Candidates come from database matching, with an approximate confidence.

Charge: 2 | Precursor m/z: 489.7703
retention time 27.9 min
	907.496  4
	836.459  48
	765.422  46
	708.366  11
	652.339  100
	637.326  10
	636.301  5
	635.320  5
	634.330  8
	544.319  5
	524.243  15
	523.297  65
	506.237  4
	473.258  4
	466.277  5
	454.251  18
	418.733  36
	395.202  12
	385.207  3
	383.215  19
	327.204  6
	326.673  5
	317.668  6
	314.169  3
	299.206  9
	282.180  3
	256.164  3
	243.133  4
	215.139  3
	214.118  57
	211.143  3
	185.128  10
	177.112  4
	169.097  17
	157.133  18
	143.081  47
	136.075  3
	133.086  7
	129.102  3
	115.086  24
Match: AAALEGYRK
Reliability: very strong
Chemical formula: C43H71N13O13
Error: -3.5 ppm
Source protein: GA-binding protein alpha chain (GABPA, Q06546)
Position in protein: 167-175
Species: Homo sapiens
Neutral mass: 977.526 Da
Ion assignments: a2 = 115.086, y1-H2O = 129.102, Y immonium = 136.075, b2 = 143.081, internal AL-CO = 157.133, internal AL = 185.128, b3 = 214.118, internal LE-CO = 215.139, internal LE = 243.133, internal AAL = 256.164, a4 = 299.206, internal ALE = 314.169, y5-H2O^2 = 317.668, y5^2 = 326.673, b4 = 327.204, y6^2 = 383.215, internal AALE = 385.207, y7^2 = 418.733, y8^2 = 454.251, y3 = 466.277, internal EGYR = 506.237, y4 = 523.297, y5-H2O = 634.330, y5 = 652.339, y6 = 765.422, y7 = 836.459, y8 = 907.496

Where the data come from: Species of origin: Homo sapiens. Note that fragmentation was by HCD.